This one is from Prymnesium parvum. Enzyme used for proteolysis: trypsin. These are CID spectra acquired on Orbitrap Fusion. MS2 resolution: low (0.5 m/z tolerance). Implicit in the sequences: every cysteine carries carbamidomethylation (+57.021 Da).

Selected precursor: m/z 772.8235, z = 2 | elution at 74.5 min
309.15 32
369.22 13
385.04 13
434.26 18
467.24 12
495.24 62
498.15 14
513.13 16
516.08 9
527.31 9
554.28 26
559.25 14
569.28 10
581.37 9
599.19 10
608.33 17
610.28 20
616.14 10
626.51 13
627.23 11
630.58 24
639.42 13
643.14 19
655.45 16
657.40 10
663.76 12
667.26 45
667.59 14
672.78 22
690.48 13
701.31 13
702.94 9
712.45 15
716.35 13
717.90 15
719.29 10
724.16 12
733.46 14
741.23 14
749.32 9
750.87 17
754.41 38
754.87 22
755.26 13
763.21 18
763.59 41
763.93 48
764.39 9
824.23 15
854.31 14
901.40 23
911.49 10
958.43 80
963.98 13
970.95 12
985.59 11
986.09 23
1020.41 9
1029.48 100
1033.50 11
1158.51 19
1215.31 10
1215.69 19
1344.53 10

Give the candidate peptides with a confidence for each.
{"ISEGEAGCCFTWK": 0.99}

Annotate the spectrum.
y_3 434.26; y_4 581.37; y_5 741.23; y_6 901.40; y_7 958.43; y_8 1029.48; y_9 1158.51; y_10++ 608.33; y_11 1344.53; y_11++ 672.78; y_12++ 716.35; b_4-H2O 369.22; b_6-H2O 569.28; p-H2O++ 763.93